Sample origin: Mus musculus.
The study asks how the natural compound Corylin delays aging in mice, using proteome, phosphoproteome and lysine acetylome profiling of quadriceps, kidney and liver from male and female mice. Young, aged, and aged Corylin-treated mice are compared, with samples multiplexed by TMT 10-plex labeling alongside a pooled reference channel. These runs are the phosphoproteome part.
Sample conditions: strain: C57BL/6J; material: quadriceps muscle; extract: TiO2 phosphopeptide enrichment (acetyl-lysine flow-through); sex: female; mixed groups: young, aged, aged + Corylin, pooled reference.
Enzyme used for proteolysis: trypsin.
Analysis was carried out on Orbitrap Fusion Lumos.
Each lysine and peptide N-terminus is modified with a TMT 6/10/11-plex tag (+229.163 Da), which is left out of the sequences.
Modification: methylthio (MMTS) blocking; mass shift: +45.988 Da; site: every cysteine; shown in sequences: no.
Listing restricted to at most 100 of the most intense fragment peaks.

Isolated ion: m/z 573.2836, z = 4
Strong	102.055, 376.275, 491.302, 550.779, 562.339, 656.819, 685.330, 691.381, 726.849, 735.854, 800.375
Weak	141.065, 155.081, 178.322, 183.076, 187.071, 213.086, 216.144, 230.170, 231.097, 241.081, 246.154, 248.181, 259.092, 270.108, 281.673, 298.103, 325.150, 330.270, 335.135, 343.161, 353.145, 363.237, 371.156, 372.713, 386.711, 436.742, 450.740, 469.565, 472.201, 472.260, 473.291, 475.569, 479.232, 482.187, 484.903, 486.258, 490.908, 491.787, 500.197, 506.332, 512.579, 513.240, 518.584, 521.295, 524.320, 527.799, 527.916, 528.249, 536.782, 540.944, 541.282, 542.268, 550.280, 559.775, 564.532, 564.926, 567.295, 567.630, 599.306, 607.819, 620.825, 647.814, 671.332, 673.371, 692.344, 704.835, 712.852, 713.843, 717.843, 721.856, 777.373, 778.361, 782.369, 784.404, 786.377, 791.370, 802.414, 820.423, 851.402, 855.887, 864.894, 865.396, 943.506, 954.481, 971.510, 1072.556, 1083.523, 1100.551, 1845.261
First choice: QREEQAEPDGTEEADK 98%
PTMs: only the fixed ones
Precursor error: -3.2 ppm
Bond coverage: 12 of 15
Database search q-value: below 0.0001
From protein: Myosin-7 (Myh7, Q91Z83)
Location: 368-383
Organism: Mus musculus
Fragment ions: {"102.055": "immonium E", "187.071": "AD internal", "213.086": "PD internal", "230.170": "cleaved tag", "231.097": "TE internal", "241.081": "EE-H2O internal", "246.154": "y2^2", "259.092": "EE internal", "270.108": "PDG internal", "281.673": "y3^2", "371.156": "PDGT internal", "376.275": "y1", "386.711": "b4^2", "450.740": "b5^2", "473.291": "y2-H2O", "486.258": "b6^2", "491.302": "y2", "500.197": "PDGTE internal", "542.268": "b7-NH3^2", "550.779": "b7^2", "562.339": "y3", "599.306": "b8^2", "647.814": "b9-H2O^2", "656.819": "b9^2", "673.371": "y4-H2O", "685.330": "b10^2", "691.381": "y4", "726.849": "b11-H2O^2", "735.854": "b11^2", "791.370": "b12-H2O^2", "800.375": "b12^2", "802.414": "y5-H2O", "820.423": "y5", "855.887": "b13-H2O^2", "864.894": "b13^2", "865.396": "b13^2 M+1", "954.481": "b6-NH3", "971.510": "b6", "1072.556": "a7", "1083.523": "b7-NH3", "1100.551": "b7"}